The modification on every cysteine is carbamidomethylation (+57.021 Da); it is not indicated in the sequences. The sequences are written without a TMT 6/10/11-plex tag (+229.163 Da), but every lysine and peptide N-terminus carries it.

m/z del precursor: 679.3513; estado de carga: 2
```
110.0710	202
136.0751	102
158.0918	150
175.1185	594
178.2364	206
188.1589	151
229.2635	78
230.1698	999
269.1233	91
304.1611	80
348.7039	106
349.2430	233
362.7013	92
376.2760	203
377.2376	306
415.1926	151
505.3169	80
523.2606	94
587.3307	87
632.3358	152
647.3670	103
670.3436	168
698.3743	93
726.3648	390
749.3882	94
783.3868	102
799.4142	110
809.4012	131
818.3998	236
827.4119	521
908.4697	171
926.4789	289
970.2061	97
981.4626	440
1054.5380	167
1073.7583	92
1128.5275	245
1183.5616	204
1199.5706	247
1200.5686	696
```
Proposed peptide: FYGETVQER
Match probability: 0.99
Competing matches: -
PTMs: only the fixed ones; Formula: C58[13C]4H93N14[15N]O19; Calculated monoisotopic mass: 1356.6877 Da; Precursor error: +0.3 ppm; Share of listed intensity explained: 63%; Neutral mass: 1356.688 Da
Explained peaks: {"immonium Y": 136.0751, "y1-17": 158.0918, "y1": 175.1185, "whole tag": 230.1698, "y2": 304.1611, "a1": 349.2430, "b1": 377.2376, "y3-17": 415.1926, "y5": 632.3358, "precursor-18^2": 670.3436, "a4": 698.3743, "b4": 726.3648, "a5": 799.4142, "b5-18": 809.4012, "y7": 818.3998, "b5": 827.4119, "b6-18": 908.4697, "b6": 926.4789, "y8": 981.4626, "b7": 1054.5380}

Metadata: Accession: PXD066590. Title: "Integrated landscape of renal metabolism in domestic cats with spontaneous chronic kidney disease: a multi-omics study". The sample derives from Felis catus. Sample details: material: kidney cortex. Protease for the digest: trypsin. Instrument used: Orbitrap Fusion Lumos.